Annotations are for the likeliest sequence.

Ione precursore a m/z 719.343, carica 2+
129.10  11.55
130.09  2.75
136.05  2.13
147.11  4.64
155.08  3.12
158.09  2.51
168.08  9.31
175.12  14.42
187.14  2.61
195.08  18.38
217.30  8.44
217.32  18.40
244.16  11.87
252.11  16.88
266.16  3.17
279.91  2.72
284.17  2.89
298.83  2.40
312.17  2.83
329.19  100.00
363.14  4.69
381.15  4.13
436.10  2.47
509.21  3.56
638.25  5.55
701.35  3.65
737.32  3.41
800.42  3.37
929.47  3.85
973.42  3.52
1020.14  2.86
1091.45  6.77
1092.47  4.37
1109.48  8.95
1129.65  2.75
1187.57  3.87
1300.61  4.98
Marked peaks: {"y1 +R": 175.12, "y3 +PG": 329.19, "y6 +EKD": 701.35, "y7 +V": 800.42, "y8 +E": 929.47, "y11 +NEQ": 1300.61, "b2 +HN": 252.11, "b3 +E": 381.15, "b4 +Q": 509.21, "b5 +E": 638.25, "b6 +V": 737.32, "b9 +EKD": 1109.48, "y1-NH3": 158.09, "y3-NH3": 312.17, "b3-H2O": 363.14, "b9-NH3": 1092.47, "int PG": 155.08}
Peptide candidates:
  HNEQEVEKDPGR, probability 99%
Mods: none
Formula: C58H92N20O23
Calculated monoisotopic mass: 1436.6644 Da
Intensity explained: 61%
Bond coverage: 8 of 11
Protein match: DNA ligase 3 (Lig3, P97386)
Location: 461-472
Protein's organism: Mus musculus
Termini: one end was not made by the enzyme

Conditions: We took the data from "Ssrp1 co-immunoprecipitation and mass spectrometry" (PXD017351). This sample is of Mus musculus origin. The study asks how the histone H2A/H2B chaperone FACT silences endogenous retroviruses in mouse embryonic stem cells. To find Ssrp1 interaction partners, HA-tagged Ssrp1 was immunoprecipitated from mouse embryonic stem cells and compared with cells expressing the HA tag alone. Sample conditions: strain: E14 embryonic stem cells; material: cells; treatment: control: 3HA tag only (empty pCAG-3HA); extract: anti-HA immunoprecipitation. Digestion was done with trypsin. MS instrument: Q Exactive | fragmentation: HCD.